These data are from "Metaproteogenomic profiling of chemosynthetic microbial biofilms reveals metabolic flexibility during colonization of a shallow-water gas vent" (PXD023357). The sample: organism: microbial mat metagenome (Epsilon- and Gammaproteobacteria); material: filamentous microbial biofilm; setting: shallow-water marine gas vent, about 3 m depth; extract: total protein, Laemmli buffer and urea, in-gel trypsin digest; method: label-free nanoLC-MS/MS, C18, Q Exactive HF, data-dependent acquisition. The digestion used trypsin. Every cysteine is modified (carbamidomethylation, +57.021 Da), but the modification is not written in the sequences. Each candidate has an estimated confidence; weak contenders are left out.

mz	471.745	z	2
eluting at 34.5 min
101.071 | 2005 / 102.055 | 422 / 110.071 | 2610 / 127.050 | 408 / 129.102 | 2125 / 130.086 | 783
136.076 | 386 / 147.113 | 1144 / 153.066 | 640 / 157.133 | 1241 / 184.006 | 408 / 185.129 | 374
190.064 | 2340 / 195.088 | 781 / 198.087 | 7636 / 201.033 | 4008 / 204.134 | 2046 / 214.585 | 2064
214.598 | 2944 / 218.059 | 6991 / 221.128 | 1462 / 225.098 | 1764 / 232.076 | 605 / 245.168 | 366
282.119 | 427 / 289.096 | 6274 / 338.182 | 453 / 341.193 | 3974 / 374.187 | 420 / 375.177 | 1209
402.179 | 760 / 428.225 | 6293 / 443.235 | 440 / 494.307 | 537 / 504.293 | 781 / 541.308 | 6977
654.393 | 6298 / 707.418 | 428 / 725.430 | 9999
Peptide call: GCAIISHGK
Confidence: 0.99
Alternative assignments: none
Mods: only the fixed ones; Calculated mass: 941.4753 Da; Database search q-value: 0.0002; Precursor neutral mass: 941.475 Da
Labelled peaks:
101.071 | 2005 "?" / 102.055 | 422 "?" / 110.071 | 2610 "imm H" / 127.050 | 408 "?" / 129.102 | 2125 "y1-H2O" / 130.086 | 783 "y1-NH3"
136.076 | 386 "?" / 147.113 | 1144 "y1" / 153.066 | 640 "?" / 157.133 | 1241 "int. AI-CO" / 184.006 | 408 "?" / 185.129 | 374 "int. AI"
190.064 | 2340 "a2" / 195.088 | 781 "int. HG" / 198.087 | 7636 "?" / 201.033 | 4008 "?" / 204.134 | 2046 "y2" / 214.585 | 2064 "?"
214.598 | 2944 "?" / 218.059 | 6991 "b2" / 221.128 | 1462 "?" / 225.098 | 1764 "int. SH" / 232.076 | 605 "int. CA" / 245.168 | 366 "?"
282.119 | 427 "int. SHG" / 289.096 | 6274 "b3" / 338.182 | 453 "int. ISH" / 341.193 | 3974 "y3" / 374.187 | 420 "a4" / 375.177 | 1209 "?"
402.179 | 760 "b4" / 428.225 | 6293 "y4" / 443.235 | 440 "y8++" / 494.307 | 537 "?" / 504.293 | 781 "?" / 541.308 | 6977 "y5"
654.393 | 6298 "y6" / 707.418 | 428 "y7-H2O" / 725.430 | 9999 "y7"